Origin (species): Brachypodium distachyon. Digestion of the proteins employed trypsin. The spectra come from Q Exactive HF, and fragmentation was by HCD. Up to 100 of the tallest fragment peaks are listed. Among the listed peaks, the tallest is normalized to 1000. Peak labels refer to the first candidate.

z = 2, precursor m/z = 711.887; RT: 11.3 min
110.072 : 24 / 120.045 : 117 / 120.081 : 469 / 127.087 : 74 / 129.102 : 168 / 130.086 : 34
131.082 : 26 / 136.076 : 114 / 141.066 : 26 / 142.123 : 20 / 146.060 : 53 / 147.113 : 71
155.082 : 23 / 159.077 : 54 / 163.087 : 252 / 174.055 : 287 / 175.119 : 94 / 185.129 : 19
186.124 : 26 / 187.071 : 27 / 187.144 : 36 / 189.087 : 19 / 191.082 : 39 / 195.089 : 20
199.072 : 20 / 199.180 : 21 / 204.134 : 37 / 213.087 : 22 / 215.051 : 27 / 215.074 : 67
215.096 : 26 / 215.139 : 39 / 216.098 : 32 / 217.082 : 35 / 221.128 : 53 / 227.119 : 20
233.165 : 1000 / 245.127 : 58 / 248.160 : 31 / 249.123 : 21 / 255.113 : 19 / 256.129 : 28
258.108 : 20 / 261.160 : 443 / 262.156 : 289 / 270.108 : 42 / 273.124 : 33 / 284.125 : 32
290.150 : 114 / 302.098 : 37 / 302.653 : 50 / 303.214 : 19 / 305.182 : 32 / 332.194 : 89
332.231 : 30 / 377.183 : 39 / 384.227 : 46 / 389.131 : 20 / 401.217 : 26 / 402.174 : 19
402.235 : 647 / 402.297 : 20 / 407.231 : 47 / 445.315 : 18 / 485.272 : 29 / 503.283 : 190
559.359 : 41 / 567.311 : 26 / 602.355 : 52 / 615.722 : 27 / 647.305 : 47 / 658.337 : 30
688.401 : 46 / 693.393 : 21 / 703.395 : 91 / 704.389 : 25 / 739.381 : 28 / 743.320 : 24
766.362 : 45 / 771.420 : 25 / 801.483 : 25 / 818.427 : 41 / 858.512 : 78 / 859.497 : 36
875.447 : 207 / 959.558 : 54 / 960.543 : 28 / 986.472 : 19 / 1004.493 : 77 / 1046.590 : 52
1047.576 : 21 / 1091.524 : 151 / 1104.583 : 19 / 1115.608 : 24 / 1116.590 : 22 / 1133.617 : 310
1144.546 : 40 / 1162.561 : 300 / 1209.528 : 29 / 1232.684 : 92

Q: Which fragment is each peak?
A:
| m/z | ion |
|---|---|
| 129.10 | y_1-18 |
| 130.09 | y_1-17 |
| 147.11 | y_1 |
| 163.09 | a_1 |
| 262.16 | a_2 |
| 290.15 | b_2 |
| 332.23 | y_3 |
| 377.18 | b_3 |
| 445.32 | y_4 |
| 559.36 | y_5 |
| 567.31 | y_11^2+ |
| 688.40 | y_6 |
| 801.48 | y_7 |
| 858.51 | y_8 |
| 959.56 | y_9 |
| 1046.59 | y_10 |
| 1091.52 | b_10 |
| 1115.61 | y_11-18 |
| 1116.59 | y_11-17 |
| 1133.62 | y_11 |
| 1232.68 | y_12 |

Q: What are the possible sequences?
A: W[+3.9949]VSSTGIENIGKK, 90%

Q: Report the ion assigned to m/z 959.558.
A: At m/z 959.558: y_9, corresponding to the last 9 residues (TGIENIGKK), charge 1+.